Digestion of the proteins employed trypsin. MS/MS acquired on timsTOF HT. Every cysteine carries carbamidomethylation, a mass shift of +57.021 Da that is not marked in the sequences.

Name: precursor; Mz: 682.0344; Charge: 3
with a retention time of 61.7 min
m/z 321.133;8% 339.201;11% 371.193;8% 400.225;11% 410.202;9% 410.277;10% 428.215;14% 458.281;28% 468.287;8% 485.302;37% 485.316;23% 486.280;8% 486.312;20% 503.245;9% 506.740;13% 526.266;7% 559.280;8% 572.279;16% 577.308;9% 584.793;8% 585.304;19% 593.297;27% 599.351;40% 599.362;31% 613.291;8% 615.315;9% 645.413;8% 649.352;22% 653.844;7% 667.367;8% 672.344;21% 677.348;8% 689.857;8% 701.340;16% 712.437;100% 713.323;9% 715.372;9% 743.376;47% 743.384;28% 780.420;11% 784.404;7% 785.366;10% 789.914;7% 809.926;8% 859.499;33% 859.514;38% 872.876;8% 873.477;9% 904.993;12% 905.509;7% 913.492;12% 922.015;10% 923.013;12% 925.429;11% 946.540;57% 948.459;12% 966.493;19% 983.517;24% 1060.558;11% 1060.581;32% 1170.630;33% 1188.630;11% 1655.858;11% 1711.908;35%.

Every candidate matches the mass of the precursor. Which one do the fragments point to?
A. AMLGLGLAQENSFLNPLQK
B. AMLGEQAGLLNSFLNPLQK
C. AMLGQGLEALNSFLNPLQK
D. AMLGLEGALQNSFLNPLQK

Option D.

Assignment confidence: firm
Peak annotations: internal PLQ 339.201, internal LEGA 371.193, a5 458.281, y4-17 468.287, y4 485.302, b5 486.280, y5 599.351, b6 615.315, b7 672.344, y6 712.437, b8 743.376, y7 859.499, y8 946.540, b10-18 966.493, y9 1060.581, y10-18 1170.630, y10 1188.630, y16-17 1711.908